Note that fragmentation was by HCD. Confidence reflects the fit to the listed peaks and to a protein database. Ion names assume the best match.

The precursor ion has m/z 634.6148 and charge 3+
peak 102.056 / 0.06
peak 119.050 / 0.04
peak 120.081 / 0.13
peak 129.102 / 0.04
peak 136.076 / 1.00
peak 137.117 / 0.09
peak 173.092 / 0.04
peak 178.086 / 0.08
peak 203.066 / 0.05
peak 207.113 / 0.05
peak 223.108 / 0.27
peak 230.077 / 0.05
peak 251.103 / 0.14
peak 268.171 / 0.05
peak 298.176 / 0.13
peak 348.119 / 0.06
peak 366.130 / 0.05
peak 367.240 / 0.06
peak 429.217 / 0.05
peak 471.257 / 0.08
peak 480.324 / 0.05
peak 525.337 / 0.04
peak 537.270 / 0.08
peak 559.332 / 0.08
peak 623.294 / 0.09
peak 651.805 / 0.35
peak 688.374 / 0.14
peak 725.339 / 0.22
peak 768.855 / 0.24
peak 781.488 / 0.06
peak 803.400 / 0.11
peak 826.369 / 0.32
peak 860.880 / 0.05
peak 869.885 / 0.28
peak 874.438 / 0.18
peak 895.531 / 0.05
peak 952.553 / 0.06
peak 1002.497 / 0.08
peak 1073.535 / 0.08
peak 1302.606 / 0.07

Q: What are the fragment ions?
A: 102.056 -> immonium E, 120.081 -> immonium F, 129.102 -> y1-H2O, 136.076 -> immonium Y, 203.066 -> internal-SD, 223.108 -> a2, 230.077 -> internal-GGD, 251.103 -> b2, 348.119 -> b3-H2O, 366.130 -> b3, 537.270 -> y10^2, 559.332 -> y5, 623.294 -> y12^2, 651.805 -> y13^2, 688.374 -> y6, 725.339 -> y14^2, 768.855 -> y15^2, 803.400 -> y7, 826.369 -> y16^2, 860.880 -> y17-H2O^2, 869.885 -> y17^2, 874.438 -> y8, 1002.497 -> y9, 1073.535 -> y10, 1302.606 -> y13

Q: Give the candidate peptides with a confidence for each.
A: YSDSFGGDAQADEGQARK (very high)

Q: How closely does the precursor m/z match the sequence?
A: A theoretical m/z of 634.6135 puts the error at +2.0 ppm.